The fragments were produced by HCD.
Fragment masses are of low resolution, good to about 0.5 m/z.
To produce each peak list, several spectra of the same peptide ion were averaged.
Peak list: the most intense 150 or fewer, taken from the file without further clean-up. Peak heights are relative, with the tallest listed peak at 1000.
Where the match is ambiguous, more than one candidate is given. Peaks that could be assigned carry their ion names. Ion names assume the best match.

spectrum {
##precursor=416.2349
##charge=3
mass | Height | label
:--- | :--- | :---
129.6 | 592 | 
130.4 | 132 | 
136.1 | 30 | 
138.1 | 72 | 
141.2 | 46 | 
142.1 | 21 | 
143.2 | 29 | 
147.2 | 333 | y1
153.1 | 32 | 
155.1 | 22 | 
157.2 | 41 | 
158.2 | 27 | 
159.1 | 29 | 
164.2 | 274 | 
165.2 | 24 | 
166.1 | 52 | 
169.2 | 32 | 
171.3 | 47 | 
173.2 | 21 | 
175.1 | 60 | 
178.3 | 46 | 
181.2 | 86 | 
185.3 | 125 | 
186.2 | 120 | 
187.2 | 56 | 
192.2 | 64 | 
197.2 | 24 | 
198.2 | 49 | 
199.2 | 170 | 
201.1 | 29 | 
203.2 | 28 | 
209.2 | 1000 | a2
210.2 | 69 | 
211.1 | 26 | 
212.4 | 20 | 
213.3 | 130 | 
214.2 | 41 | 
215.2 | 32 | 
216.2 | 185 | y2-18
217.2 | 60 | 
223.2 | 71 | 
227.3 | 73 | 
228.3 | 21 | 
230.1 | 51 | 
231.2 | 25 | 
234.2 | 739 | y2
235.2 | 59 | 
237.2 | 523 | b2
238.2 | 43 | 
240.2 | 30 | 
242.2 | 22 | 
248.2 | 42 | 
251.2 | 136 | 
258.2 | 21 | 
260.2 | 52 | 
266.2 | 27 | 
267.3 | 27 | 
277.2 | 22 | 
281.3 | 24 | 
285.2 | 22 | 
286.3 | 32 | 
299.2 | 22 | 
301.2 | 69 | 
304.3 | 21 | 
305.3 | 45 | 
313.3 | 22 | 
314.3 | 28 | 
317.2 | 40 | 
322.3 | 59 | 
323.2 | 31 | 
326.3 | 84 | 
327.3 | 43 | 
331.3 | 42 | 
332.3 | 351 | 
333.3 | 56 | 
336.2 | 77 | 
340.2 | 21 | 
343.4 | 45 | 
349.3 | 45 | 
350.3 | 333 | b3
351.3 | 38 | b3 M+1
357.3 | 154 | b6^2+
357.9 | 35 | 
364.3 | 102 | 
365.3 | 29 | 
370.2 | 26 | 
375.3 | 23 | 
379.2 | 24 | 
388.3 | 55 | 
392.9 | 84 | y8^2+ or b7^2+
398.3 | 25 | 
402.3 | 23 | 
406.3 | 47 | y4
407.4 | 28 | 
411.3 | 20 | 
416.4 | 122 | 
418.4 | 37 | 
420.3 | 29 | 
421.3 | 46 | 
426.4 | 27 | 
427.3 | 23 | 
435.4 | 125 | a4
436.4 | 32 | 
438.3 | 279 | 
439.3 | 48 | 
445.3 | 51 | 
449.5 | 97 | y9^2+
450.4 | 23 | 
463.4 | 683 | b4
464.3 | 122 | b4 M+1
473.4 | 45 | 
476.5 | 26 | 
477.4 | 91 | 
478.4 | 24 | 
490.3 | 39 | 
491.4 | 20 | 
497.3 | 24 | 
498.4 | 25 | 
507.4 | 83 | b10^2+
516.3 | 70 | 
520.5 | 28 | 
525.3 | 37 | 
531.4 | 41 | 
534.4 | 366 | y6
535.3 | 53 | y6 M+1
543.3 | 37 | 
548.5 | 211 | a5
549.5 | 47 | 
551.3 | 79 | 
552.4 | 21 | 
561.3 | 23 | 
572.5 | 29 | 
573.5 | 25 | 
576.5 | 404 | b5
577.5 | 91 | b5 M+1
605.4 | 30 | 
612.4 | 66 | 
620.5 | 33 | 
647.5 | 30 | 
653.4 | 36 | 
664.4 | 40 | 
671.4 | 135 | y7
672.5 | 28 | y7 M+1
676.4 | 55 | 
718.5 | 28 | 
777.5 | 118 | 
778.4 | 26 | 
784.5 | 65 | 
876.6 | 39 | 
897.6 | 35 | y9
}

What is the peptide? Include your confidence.
#1 HVLLLHAGGDSK - 0.99

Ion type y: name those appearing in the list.
y1, y2, y4, y6, y7 and y9.